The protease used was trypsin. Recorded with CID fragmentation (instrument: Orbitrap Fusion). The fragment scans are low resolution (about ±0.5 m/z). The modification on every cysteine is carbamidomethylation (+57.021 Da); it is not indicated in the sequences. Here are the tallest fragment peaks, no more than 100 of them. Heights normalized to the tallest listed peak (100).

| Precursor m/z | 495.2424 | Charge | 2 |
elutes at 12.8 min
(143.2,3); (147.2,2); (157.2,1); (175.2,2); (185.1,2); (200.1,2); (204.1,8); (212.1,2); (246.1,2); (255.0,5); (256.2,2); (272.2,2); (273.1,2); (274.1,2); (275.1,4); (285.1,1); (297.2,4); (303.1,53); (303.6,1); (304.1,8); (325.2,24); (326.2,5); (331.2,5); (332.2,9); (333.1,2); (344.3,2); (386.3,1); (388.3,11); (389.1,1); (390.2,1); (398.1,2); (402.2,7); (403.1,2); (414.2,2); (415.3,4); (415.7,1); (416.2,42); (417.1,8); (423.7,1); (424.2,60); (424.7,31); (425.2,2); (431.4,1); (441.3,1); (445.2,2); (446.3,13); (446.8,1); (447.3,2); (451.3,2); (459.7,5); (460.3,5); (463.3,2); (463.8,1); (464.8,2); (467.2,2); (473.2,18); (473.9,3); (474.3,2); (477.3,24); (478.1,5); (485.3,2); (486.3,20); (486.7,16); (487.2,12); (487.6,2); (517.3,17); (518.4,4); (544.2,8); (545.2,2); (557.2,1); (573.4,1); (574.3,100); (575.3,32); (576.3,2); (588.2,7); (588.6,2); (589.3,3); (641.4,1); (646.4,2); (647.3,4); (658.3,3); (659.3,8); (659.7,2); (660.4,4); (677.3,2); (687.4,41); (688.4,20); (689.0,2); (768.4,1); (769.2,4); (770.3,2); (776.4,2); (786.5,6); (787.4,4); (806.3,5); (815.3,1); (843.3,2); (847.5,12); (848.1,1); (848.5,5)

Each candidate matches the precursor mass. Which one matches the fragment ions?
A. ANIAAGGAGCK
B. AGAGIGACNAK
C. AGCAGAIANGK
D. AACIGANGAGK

AACIGANGAGK, choice D.

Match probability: 99%
Fragment annotation: 204.1 -> y2 | 332.2 -> y4 | 446.3 -> y5 | 517.3 -> y6 | 574.3 -> y7 | 687.4 -> y8 | 847.5 -> y9 | 424.2 -> y9++ | 143.2 -> b2 | 303.1 -> b3 | 416.2 -> b4 | 473.2 -> b5 | 544.2 -> b6 | 658.3 -> b7 | 786.5 -> b9 | 388.3 -> a4 | 486.3 -> precursor-H2O++ | 417.1 -> b4 iso1 | 518.4 -> y6 iso1 | 545.2 -> b6 iso1 | 575.3 -> y7 iso1 | 688.4 -> y8 iso1 | 787.4 -> b9 iso1